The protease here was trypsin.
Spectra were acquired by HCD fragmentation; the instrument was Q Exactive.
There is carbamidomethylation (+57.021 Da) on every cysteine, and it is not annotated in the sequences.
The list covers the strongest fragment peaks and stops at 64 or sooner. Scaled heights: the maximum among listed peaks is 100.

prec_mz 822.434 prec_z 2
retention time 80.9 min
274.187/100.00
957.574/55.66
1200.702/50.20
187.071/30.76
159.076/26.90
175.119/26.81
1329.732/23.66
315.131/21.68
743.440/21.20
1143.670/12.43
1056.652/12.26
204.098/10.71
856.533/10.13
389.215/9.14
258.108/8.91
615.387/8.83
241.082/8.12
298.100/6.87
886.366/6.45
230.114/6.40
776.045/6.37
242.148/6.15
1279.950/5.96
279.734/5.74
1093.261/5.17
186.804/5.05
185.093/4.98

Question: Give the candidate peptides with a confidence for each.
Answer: DAQEGSVTLQILDVR
ID confidence: high
Next best: none found

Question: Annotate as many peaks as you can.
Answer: 159.08 = a2 | 175.12 = y1 | 187.07 = b2 | 230.11 = QE-CO internal | 242.15 = LQ internal | 258.11 = QE internal | 274.19 = y2 | 298.10 = b3-NH3 | 315.13 = b3 | 389.22 = y3 | 615.39 = y5 | 743.44 = y6 | 856.53 = y7 | 957.57 = y8 | 1056.65 = y9 | 1143.67 = y10 | 1200.70 = y11 | 1329.73 = y12

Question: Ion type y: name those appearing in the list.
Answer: y1, y2, y3, y5, y6, y7, y8, y9, y10, y11 and y12.

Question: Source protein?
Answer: Erythroid membrane-associated protein (ERMAP, Q96PL5), residues 103 to 117.